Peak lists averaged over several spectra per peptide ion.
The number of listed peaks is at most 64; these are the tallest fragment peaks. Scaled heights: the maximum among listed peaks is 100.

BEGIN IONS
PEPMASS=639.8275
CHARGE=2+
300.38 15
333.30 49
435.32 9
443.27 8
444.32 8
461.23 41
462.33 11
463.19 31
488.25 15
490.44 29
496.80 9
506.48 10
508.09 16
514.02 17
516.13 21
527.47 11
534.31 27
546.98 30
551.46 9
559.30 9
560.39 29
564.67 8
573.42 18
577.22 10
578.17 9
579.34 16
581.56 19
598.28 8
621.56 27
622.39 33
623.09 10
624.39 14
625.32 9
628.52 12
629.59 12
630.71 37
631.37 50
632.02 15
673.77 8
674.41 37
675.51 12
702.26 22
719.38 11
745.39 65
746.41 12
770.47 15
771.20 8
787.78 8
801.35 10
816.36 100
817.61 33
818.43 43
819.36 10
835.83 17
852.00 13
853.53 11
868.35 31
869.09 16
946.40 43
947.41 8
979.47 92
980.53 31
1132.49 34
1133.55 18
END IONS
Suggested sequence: DALYAANVQWK
Confidence: 0.99
Lower-ranked matches: nothing close
Modified residues: none
Formula: C59H87N15O17
Calculated monoisotopic mass: 1277.6404 Da
Explained intensity: 59%
Bonds covered: 9 of 10
Order taken from the database: D1-A2
Peak annotations: y2 333.30, y3-H2O 443.27, y3 461.23, y3 M+1 462.33, b4 463.19, y8++ 490.44, b5 534.31, y9++ 546.98, y4 560.39, p-H2O++ 630.71, y5 674.41, y5 M+1 675.51, b7-NH3 702.26, b7 719.38, y6 745.39, y6 M+1 746.41, b8-NH3 801.35, y7 816.36, b8 818.43, b8 M+1 819.36, b9 946.40, b9 M+1 947.41, y8 979.47, y8 M+1 980.53, b10 1132.49, b10 M+1 1133.55

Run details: Material from Plasmodium falciparum was analysed. These are CID spectra. Fragment m/z values are accurate only to about 0.5.